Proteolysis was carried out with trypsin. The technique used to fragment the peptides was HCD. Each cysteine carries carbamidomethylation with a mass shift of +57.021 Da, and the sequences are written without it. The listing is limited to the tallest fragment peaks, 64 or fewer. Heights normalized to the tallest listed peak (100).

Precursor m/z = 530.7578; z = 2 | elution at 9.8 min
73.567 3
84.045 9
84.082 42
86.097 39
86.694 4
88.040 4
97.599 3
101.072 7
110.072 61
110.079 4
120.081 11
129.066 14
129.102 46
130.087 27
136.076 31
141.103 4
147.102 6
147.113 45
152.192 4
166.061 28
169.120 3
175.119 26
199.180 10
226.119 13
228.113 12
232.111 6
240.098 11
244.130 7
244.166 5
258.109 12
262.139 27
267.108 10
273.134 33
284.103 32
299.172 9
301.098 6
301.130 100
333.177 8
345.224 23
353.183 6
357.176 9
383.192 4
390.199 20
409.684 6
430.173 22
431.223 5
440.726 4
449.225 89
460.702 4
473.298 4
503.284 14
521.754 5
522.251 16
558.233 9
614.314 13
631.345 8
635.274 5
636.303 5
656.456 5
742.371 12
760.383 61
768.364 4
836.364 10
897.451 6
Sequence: YHEQLGADK (very strong, 99%)
Molecular formula: C46H69N13O16 | Monoisotopic mass: 1059.4985 Da | Precursor mass error: +2.4 ppm | Share of listed intensity explained: 76% | Backbone bonds with an ion: 8 of 8 | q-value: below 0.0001 | Residues the ladder does not order: none
Ion assignments: {"imm(E-H2O)": 84.045, "imm(K-NH3)": 84.082, "imm(L/I)": 86.097, "imm(D)": 88.040, "imm(Q)": 101.072, "imm(H)": 110.072, "int. GA": 129.066, "y(1)-H2O": 129.102, "y(1)-NH3": 130.087, "imm(Y)": 136.076, "y(1)": 147.113, "int. EQ-H2O": 240.098, "y(2)-H2O": 244.130, "int. EQ": 258.109, "y(2)": 262.139, "int. HE": 267.108, "a(2)": 273.134, "int. QLG": 299.172, "b(2)": 301.130, "y(3)": 333.177, "int. LGAD": 357.176, "y(4)": 390.199, "b(3)": 430.173, "y(8)++": 449.225, "y(5)": 503.284, "parent-H2O++": 521.754, "parent-NH3++": 522.251, "b(4)": 558.233, "y(6)-NH3": 614.314, "y(6)": 631.345, "y(7)-H2O": 742.371, "y(7)": 760.383, "y(8)": 897.451}